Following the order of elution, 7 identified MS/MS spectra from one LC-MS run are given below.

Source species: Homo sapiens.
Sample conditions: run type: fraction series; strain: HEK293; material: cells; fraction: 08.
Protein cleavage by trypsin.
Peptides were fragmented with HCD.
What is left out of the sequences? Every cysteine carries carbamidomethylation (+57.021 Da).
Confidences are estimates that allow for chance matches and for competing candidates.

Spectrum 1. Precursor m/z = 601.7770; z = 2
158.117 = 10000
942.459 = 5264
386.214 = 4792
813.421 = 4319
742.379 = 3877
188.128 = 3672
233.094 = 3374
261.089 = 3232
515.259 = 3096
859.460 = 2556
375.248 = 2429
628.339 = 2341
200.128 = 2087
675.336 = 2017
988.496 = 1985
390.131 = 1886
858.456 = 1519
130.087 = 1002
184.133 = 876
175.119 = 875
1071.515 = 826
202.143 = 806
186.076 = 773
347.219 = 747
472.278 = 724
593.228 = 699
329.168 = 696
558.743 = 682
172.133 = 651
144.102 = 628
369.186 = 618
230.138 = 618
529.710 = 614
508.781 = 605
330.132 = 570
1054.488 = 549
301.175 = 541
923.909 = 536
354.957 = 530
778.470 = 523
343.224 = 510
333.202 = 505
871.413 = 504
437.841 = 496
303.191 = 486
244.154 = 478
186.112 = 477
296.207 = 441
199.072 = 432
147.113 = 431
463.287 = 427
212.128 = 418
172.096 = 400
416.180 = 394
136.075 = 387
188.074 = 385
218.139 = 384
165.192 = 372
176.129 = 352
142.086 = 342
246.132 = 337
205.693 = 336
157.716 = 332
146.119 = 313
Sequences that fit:
1) MEEANIQ(+0.98)PNR (confidence 99%)
Fragment matches: 175.119 = y(1); 233.094 = a(2); 261.089 = b(2); 330.132 = internal EEA; 369.186 = y(3)-NH3; 386.214 = y(3); 390.131 = b(3); 515.259 = y(4); 628.339 = y(5); 742.379 = y(6); 813.421 = y(7); 942.459 = y(8); 1054.488 = y(9)-NH3; 1071.515 = y(9)

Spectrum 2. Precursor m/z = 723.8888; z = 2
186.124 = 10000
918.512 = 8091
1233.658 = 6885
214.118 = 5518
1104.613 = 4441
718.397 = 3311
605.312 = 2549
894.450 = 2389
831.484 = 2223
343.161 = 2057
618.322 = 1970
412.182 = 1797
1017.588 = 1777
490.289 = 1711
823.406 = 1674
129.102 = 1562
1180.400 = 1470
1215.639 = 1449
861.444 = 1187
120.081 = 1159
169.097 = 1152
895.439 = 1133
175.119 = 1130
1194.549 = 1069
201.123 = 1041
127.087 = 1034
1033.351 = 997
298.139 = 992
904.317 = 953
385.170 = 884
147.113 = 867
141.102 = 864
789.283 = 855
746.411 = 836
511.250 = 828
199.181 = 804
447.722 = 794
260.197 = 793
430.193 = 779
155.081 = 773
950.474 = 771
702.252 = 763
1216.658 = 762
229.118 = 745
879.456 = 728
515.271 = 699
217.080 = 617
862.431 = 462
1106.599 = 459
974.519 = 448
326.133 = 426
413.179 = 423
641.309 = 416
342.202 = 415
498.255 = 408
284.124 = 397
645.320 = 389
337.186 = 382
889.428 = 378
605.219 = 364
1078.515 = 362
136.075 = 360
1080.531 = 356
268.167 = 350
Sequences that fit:
1) NVQ(+0.98)SVSIIDTELK (confidence 99%)
Fragment matches: 129.102 = y(1)-H2O; 147.113 = y(1); 186.124 = a(2); 201.123 = internal SI; 214.118 = b(2); 217.080 = internal Q(+0.98)S; 229.118 = internal VQ(+0.98); 260.197 = y(2); 326.133 = b(3)-NH3; 342.202 = internal IID; 343.161 = b(3); 412.182 = b(4)-H2O; 430.193 = b(4); 490.289 = y(4); 511.250 = b(5)-H2O; 605.312 = y(5); 718.397 = y(6); 831.484 = y(7); 918.512 = y(8); 1017.588 = y(9); 1104.613 = y(10); 1215.639 = y(11)-H2O; 1233.658 = y(11)

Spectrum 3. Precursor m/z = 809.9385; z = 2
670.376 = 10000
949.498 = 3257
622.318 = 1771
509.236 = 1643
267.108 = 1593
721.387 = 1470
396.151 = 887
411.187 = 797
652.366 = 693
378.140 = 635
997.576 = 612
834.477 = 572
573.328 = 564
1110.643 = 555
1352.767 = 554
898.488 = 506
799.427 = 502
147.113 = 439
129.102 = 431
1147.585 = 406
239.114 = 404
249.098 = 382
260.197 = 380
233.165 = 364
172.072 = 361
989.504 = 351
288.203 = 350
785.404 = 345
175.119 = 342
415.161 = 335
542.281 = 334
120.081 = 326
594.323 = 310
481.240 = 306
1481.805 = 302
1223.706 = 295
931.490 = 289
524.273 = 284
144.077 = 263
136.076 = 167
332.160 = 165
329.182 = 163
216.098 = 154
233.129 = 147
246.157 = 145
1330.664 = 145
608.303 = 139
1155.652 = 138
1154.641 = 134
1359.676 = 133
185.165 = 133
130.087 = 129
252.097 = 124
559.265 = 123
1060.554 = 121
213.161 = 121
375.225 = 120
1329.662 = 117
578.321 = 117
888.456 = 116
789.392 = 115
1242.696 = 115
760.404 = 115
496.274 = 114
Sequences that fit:
1) HEQ(+0.98)ILVLDPPTDLK (confidence 99%)
Fragment matches: 129.102 = y(1)-H2O; 130.087 = y(1)-NH3; 147.113 = y(1); 185.165 = internal LV-CO; 213.161 = internal LV; 239.114 = a(2); 249.098 = b(2)-H2O; 260.197 = y(2); 267.108 = b(2); 375.225 = y(3); 378.140 = b(3)-H2O; 396.151 = b(3); 411.187 = internal DPPT; 481.240 = a(4); 509.236 = b(4); 524.273 = internal PPTDL; 573.328 = y(5); 594.323 = a(5); 622.318 = b(5); 652.366 = y(6)-H2O; 670.376 = y(6); 721.387 = b(6); 785.404 = y(7); 834.477 = b(7); 898.488 = y(8); 931.490 = b(8)-H2O; 949.498 = b(8); 1110.643 = y(10); 1352.767 = y(12); 1359.676 = b(12); 1481.805 = y(13)

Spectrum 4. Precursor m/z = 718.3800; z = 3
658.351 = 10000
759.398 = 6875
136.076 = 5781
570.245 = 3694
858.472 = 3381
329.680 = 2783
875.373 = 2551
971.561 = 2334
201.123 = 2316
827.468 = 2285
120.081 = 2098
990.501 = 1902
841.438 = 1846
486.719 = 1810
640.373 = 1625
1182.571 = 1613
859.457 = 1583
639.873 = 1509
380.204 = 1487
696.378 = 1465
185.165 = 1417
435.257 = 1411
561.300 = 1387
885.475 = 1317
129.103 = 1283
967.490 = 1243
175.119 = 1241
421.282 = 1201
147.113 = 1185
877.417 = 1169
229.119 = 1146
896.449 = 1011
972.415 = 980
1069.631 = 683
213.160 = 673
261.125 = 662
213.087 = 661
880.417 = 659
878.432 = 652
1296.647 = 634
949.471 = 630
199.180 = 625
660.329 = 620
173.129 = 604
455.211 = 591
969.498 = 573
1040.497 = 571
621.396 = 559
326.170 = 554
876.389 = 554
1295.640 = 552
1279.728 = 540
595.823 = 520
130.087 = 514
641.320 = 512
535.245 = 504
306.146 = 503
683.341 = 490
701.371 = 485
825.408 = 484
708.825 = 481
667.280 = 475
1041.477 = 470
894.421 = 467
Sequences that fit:
1) AAYPDLEN(+0.98)PPLLVTPSQQAK (confidence 90%)
Fragment matches: 129.103 = y(1)-H2O; 130.087 = y(1)-NH3; 136.076 = immonium Y; 147.113 = y(1); 185.165 = internal LV-CO; 201.123 = y(2)-NH3; 213.087 = internal PD; 213.160 = internal LV; 229.119 = internal DL; 261.125 = internal YP; 306.146 = b(3); 326.170 = internal PDL; 329.680 = y(6)^2; 380.204 = y(7)^2; 421.282 = internal PPLL; 455.211 = internal PDLE; 561.300 = y(5); 570.245 = internal PDLEN(+0.98); 621.396 = internal PPLLVT; 639.873 = y(12)^2; 640.373 = y(12)^2 13C; 641.320 = y(6)-NH3; 658.351 = y(6); 759.398 = y(7); 841.438 = y(8)-NH3; 858.472 = y(8); 875.373 = b(8); 971.561 = y(9); 1182.571 = b(11); 1295.640 = b(12); 1296.647 = b(12) 13C

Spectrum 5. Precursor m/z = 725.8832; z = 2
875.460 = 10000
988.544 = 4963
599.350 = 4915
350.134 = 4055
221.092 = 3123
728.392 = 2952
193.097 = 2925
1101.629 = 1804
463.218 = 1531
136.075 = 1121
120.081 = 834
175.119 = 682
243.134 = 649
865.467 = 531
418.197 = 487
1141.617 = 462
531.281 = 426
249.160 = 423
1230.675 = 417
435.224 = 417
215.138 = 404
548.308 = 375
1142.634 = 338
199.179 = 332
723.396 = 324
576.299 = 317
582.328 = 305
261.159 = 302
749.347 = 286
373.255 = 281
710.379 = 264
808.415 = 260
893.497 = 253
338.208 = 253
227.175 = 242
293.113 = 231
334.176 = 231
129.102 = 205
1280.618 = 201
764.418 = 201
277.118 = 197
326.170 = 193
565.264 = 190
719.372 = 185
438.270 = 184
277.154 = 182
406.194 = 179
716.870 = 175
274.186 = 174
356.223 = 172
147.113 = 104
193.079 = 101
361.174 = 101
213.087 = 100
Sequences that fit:
1) GYELLFQ(+0.98)PEVVR (confidence 99%)
Fragment matches: 120.081 = immonium F; 136.075 = immonium Y; 175.119 = y(1); 193.097 = a(2); 199.179 = internal LL-CO; 215.138 = internal EL-CO; 221.092 = b(2); 227.175 = internal LL; 243.134 = internal EL; 261.159 = internal LF; 274.186 = y(2); 277.118 = internal FQ(+0.98); 293.113 = internal YE; 326.170 = internal PEV; 350.134 = b(3); 373.255 = y(3); 406.194 = internal YEL; 435.224 = a(4); 463.218 = b(4); 548.308 = a(5); 576.299 = b(5); 582.328 = y(5)-NH3; 599.350 = y(5); 710.379 = y(6)-H2O; 716.870 = precursor-H2O^2; 728.392 = y(6); 875.460 = y(7); 988.544 = y(8); 1101.629 = y(9); 1230.675 = y(10)

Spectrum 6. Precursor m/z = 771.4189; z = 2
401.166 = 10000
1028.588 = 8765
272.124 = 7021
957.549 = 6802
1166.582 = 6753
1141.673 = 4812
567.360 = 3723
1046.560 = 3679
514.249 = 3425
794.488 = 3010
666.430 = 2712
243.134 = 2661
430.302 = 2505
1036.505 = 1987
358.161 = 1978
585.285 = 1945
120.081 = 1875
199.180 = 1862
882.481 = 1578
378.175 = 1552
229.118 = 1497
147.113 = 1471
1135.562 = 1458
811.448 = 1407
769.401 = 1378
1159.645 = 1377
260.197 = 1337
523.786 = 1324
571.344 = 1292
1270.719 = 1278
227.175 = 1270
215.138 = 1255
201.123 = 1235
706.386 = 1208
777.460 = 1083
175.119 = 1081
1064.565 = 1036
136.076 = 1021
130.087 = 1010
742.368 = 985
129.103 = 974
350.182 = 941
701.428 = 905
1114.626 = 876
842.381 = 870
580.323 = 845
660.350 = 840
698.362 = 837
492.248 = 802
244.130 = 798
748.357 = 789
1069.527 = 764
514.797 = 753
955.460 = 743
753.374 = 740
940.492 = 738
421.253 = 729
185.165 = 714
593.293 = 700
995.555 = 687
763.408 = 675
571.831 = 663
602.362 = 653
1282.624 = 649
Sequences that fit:
1) (+43.01)-DLELAYQVHGLLK (confidence 99%)
Fragment matches: 129.103 = y(1)-H2O; 130.087 = y(1)-NH3; 136.076 = immonium Y; 147.113 = y(1); 199.180 = internal LL-CO; 215.138 = internal LE-CO; 227.175 = internal LL; 243.134 = internal LE; 244.130 = a(2); 260.197 = y(2); 272.124 = b(2); 401.166 = b(3); 421.253 = internal HGLL; 430.302 = y(4); 514.249 = b(4); 514.797 = y(9)^2; 567.360 = y(5); 571.344 = y(10)^2; 585.285 = b(5); 666.430 = y(6); 698.362 = b(12)^2; 748.357 = b(6); 777.460 = y(7)-NH3; 794.488 = y(7); 957.549 = y(8); 1028.588 = y(9); 1141.673 = y(10); 1270.719 = y(11)

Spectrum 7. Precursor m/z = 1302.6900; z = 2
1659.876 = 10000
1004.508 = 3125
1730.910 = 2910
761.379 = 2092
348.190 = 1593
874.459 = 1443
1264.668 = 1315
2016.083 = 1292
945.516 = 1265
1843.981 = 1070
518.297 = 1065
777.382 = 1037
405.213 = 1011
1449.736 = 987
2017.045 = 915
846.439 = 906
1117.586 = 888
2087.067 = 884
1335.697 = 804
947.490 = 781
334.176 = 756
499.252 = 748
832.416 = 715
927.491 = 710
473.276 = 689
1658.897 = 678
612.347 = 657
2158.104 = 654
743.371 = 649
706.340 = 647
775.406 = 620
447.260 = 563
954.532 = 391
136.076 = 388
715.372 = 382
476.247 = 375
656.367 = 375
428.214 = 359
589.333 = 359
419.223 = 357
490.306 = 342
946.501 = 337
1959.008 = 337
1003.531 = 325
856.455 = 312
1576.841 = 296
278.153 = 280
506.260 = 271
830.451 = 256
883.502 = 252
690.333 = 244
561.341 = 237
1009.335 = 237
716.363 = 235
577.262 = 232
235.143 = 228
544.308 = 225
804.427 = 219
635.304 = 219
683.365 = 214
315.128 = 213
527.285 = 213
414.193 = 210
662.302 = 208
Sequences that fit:
1) LAYVAAGDLAPINAFIGGLAAQ(+0.98)EVMK (confidence 99%)
Fragment matches: 136.076 = immonium Y; 278.153 = y(2); 315.128 = internal AAGD; 334.176 = internal AYV; 348.190 = b(3); 405.213 = internal AYVA; 447.260 = b(4); 506.260 = y(4); 518.297 = b(5); 561.341 = a(6); 589.333 = b(6); 635.304 = y(5); 706.340 = y(6); 716.363 = y(14)-H2O^2; 743.371 = b(8)-H2O; 761.379 = b(8); 777.382 = y(7); 830.451 = y(16)^2; 856.455 = b(9)-H2O; 874.459 = b(9); 927.491 = b(10)-H2O; 945.516 = b(10); 947.490 = y(9); 1004.508 = y(10); 1117.586 = y(11); 1264.668 = y(12); 1335.697 = y(13); 1449.736 = y(14); 1659.876 = y(16); 1730.910 = y(17); 1843.981 = y(18); 1959.008 = y(19); 2087.067 = y(21); 2158.104 = y(22)